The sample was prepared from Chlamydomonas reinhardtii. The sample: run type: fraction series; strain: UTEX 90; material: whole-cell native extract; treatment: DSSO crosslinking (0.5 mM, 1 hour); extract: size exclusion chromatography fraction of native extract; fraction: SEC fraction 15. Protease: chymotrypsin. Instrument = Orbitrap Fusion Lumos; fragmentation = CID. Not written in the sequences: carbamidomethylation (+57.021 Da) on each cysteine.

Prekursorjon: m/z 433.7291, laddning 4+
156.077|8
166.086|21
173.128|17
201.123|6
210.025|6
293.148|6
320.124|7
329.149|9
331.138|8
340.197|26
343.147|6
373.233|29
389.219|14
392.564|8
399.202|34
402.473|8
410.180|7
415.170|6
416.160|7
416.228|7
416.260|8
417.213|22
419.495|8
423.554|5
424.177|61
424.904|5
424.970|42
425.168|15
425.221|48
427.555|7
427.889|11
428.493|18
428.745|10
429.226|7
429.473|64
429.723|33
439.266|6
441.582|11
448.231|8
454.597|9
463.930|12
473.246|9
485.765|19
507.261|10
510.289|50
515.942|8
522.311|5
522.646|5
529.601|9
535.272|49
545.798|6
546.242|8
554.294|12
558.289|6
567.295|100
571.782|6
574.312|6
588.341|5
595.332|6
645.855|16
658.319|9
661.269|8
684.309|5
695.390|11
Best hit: KWFKESELVHSRW
Reliability: low, 60%
Other candidates: none of these - low, 40%
Ion assignments:
* 293.148 = y4 2+
* 429.226 = precursor-H2O 4+
* 429.473 = precursor-NH3 4+
* 429.723 = precursor-NH3 4+ isotope
* 448.231 = y3
* 473.246 = y11 3+
* 507.261 = y8 2+
* 535.272 = y12 3+
* 571.782 = y9 2+
* 574.312 = b9 2+